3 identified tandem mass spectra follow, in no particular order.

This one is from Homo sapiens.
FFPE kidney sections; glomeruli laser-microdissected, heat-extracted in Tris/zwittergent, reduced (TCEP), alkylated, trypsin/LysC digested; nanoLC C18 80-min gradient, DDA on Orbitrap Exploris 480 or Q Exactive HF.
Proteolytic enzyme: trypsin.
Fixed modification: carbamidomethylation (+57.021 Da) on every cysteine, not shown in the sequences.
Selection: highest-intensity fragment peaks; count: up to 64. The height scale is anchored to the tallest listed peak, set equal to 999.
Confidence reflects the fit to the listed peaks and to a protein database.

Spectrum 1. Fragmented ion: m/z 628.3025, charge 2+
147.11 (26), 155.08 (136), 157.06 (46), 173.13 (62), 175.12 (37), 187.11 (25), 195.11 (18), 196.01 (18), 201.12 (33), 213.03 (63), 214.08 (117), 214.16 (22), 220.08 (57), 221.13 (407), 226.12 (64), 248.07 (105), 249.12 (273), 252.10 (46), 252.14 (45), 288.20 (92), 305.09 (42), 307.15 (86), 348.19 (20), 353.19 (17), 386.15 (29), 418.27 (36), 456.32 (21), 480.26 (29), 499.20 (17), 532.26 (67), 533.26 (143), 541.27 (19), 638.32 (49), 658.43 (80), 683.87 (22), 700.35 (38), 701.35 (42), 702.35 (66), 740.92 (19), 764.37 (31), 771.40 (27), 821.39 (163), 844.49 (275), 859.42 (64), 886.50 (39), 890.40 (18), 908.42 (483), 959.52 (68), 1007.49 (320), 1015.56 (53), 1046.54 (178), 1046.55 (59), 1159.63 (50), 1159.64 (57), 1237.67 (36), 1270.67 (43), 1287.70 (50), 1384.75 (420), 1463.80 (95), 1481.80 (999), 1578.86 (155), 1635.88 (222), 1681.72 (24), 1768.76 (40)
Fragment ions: 147.11 = y1, 418.27 = y4, 764.37 = y7, 821.39 = y8, 908.42 = y9, 1007.49 = y10, 249.12 = b2, 348.19 = b3, 890.40 = y9-H2O, 221.13 = a2
Rank 1: TFVSGACDASIK
Estimated confidence: 99%

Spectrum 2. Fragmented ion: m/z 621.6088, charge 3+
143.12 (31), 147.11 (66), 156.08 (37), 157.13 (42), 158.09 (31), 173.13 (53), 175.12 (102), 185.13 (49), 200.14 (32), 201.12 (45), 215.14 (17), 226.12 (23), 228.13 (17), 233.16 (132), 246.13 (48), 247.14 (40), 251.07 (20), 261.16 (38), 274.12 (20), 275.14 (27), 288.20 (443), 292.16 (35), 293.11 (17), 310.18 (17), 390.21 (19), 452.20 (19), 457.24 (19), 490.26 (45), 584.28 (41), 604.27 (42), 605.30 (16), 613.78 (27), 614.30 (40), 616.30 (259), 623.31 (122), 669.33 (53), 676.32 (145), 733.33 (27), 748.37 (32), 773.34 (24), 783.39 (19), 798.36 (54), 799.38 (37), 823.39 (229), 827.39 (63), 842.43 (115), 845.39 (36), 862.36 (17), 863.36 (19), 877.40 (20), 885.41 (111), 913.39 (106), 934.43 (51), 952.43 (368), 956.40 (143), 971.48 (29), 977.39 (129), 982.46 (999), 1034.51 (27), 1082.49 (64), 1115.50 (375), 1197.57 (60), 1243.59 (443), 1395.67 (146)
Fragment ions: 147.11 = y1, 310.18 = y2, 457.24 = y3, 604.27 = y4, 733.33 = y5, 862.36 = y6, 977.39 = y7, 200.14 = b2, 773.34 = b7, 669.33 = y5-CH4SO, 913.39 = y7-CH4SO, 863.36 = y6 iso1
Rank 1: AKDQNESLDEEM(ox)FYK
Estimated confidence: 90%
Apparently also in the isolation window: KYEFGESDLR (2+), giving 175.12 = y1, 288.20 = y2, 292.16 = b2, 490.26 = y4, 676.32 = y6, 823.39 = y7, 952.43 = y8, 956.40 = b8, 1115.50 = y9

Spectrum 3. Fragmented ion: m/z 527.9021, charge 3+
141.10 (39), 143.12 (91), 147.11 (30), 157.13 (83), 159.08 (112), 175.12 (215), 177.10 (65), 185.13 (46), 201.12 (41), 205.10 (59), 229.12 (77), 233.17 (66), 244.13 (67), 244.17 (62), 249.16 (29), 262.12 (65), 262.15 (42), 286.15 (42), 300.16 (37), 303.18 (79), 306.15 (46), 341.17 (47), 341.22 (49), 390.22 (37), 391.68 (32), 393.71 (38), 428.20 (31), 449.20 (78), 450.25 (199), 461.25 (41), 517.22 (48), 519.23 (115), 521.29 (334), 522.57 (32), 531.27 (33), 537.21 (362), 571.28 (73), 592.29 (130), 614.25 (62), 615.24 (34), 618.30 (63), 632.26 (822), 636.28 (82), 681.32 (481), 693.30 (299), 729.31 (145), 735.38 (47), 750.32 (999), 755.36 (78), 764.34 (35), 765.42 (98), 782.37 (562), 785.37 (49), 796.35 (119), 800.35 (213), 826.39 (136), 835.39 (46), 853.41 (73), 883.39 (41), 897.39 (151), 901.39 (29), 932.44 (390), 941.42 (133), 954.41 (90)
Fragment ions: 175.12 = y1, 303.18 = y2, 450.25 = y3, 521.29 = y4, 681.32 = y5, 341.17 = y5++, 782.37 = y6, 391.68 = y6++, 853.41 = y7, 244.13 = b2, 517.22 = b5, 632.26 = b6, 729.31 = b7, 800.35 = b8, 901.39 = b9, 286.15 = y2-NH3, 835.39 = y7-H2O, 932.44 = y8-H2O, 614.25 = b6-H2O, 615.24 = b6-NH3, 883.39 = b9-H2O
Rank 1: KDSGEDPATCAFQR
Estimated confidence: 99%